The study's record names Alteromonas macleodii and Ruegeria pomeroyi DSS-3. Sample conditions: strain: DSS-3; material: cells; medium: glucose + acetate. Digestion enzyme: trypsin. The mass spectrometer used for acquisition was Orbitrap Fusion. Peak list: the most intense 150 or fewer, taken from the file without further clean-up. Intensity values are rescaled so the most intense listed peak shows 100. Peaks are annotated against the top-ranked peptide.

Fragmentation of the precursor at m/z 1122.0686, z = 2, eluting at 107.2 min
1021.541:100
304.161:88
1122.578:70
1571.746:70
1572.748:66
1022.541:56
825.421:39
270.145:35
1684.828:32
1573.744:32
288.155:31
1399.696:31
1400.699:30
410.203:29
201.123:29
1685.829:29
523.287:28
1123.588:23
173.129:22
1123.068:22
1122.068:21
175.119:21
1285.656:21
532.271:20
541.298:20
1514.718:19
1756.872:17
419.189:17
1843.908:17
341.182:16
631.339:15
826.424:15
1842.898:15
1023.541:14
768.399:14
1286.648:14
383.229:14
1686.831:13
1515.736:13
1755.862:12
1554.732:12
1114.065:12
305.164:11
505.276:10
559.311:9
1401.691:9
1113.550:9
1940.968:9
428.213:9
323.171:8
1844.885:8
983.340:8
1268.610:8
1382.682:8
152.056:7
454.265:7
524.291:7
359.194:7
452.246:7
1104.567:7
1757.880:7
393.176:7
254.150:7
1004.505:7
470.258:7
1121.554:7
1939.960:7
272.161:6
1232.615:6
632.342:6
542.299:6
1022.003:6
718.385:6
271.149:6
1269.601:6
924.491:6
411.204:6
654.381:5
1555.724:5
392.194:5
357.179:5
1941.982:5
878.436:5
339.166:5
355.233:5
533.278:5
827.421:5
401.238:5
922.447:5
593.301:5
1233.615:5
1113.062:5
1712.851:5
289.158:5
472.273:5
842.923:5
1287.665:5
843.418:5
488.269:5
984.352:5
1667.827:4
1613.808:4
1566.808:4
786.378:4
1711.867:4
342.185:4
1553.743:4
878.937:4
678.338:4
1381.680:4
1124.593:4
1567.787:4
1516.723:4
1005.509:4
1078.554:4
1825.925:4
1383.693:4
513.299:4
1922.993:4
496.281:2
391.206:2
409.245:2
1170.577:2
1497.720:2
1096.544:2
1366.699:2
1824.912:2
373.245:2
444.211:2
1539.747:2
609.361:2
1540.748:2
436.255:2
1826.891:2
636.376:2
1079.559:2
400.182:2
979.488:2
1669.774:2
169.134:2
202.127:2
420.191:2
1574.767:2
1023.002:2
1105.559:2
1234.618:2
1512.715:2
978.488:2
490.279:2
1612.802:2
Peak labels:
- 175.119: y(1) +R
- 304.161: y(2) +E
- 419.189: y(3) +D
- 532.271: y(4) +L
- 631.339: y(5) +V
- 768.399: y(6) +H
- 825.421: y(7) +G
- 924.491: y(8) +V
- 1021.541: y(9) +P
- 1285.656: y(11) +YT
- 1399.696: y(12) +N
- 1514.718: y(13) +D
- 1571.746: y(14) +G
- 786.378: y(14)²⁺
- 1684.828: y(15) +L
- 842.923: y(15)²⁺
- 1755.862: y(16) +A
- 878.436: y(16)²⁺
- 1842.898: y(17) +S
- 978.488: y(18)²⁺ +L
- 1022.003: y(19)²⁺ +S
- 1078.554: y(20)²⁺ +L
- 201.123: b(2) +SL
- 288.155: b(3) +S
- 401.238: b(4) +L
- 488.269: b(5) +S
- 559.311: b(6) +A
- 1612.802: b(16)
- 1711.867: b(17) +V
- 1939.960: b(19) +LD
- 1004.505: y(9)-NH3
- 1104.567: y(10)-H2O
- 1381.680: y(12)-H2O
- 1382.682: y(12)-NH3
- 1553.743: y(14)-H2O
- 1554.732: y(14)-NH3
- 270.145: b(3)-H2O
- 383.229: b(4)-H2O
- 470.258: b(5)-H2O
- 541.298: b(6)-H2O
- 654.381: b(7)-H2O
- 173.129: a(2)
- 373.245: a(4)
- 1113.062: precursor-H2O²⁺
- 1113.550: precursor-NH3²⁺
- 1122.068: precursor²⁺
- 254.150: int(PVG)
- 272.161: int(LSA)
- 357.179: int(ALGD)
- 359.194: int(SLSA)
- 391.206: int(PVGH)
- 400.182: int(LGDN)
- 490.279: int(PVGHV)
- 202.127: b(2) M+1
- 271.149: b(3)-H2O M+1
- 289.158: b(3) M+1
- 305.164: y(2) M+1
- 420.191: y(3) M+1
- 533.278: y(4) M+1
- 542.299: b(6)-H2O M+1
- 632.342: y(5) M+1
- 826.424: y(7) M+1
- 827.421: y(7) M+2
- 843.418: y(15)²⁺ M+1
- 878.937: y(16)²⁺ M+1
- 1005.509: y(9)-NH3 M+1
- 1022.541: y(9) M+1
- 1023.541: y(9) M+2
- 1383.693: y(12)-NH3 M+1
- 1400.699: y(12) M+1
- 1401.691: y(12) M+2
- 1555.724: y(14)-NH3 M+1
- 1572.748: y(14) M+1
- 1573.744: y(14) M+2
- 1685.829: y(15) M+1
- 1686.831: y(15) M+2
- 1756.872: y(16) M+1
- 1757.880: y(16) M+2
- 1843.908: y(17) M+1
- 1940.968: b(19) M+1
- 1941.982: b(19) M+2
Match: SLSLSALGDNYTPVGHVLDER (confidence 0.99)
Share of listed intensity explained: 72%; Backbone bonds with an ion: 19 of 20; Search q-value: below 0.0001; Stretches of unproven order: Y11-T12